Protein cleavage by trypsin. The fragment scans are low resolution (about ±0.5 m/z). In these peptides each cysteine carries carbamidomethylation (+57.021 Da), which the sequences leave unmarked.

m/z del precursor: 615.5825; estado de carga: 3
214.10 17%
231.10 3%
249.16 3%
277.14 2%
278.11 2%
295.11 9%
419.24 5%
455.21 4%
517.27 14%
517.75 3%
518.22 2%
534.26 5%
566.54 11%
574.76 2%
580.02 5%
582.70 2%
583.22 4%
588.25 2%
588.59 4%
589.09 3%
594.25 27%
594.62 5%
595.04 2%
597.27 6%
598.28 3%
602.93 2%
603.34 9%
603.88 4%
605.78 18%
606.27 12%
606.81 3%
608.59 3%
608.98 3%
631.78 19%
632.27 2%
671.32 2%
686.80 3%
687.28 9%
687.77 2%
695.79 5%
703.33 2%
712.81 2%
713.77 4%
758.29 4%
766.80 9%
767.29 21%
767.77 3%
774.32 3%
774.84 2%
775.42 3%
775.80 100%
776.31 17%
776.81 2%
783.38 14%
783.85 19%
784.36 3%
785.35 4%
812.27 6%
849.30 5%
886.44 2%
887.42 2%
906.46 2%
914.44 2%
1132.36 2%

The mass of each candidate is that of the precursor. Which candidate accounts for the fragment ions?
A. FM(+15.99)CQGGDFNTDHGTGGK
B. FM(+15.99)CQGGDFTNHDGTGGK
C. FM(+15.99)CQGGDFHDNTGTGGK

Answer: B, FM(+15.99)CQGGDFTNHDGTGGK. Matched fragment ions of the b and y series: 15 for A, 17 for B and 15 for C.

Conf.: 0.99
Ions assigned: b_2-H2O 277.14, b_2 295.11, y_5 419.24, b_3 455.21, y_10 2+ or y_6-NH3 517.27, y_6 534.26, b_4 583.22, y_12-H2O 2+ 594.25, y_12 2+ 603.34, y_13 2+ 631.78, y_7 671.32, y_14-NH3 2+ or y_14-H2O 2+ 687.28, y_14 2+ 695.79, b_12 2+ 713.77, y_15-H2O 2+ 766.80, y_15 2+ 775.80, b_14-H2O 2+ 783.85, y_8 785.35, b_7 812.27, y_16 2+ 849.30, y_9 886.44